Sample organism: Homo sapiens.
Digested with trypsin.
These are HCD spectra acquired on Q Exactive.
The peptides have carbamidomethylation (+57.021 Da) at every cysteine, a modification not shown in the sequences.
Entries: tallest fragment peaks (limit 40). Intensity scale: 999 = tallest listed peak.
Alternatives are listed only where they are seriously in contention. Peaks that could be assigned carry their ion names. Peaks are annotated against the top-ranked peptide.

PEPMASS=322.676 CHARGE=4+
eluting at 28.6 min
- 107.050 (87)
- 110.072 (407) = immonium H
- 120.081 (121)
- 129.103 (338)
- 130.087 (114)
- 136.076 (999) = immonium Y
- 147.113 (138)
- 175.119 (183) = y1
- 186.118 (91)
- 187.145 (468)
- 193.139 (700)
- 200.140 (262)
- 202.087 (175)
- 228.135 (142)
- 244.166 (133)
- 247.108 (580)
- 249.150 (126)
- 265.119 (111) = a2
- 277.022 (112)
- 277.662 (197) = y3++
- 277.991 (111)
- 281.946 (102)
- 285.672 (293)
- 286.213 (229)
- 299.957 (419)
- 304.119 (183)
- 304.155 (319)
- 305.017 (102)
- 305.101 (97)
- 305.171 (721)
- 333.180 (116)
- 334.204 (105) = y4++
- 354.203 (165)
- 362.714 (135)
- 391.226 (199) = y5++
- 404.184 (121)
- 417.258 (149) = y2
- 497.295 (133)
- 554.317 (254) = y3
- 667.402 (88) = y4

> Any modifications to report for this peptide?
Yes, it bears a diglycine remnant of ubiquitin on K8.

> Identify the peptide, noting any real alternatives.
{"EYTINIHK[GG]R": "99%"}

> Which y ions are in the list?
y1, y2, y3, y4 and y5.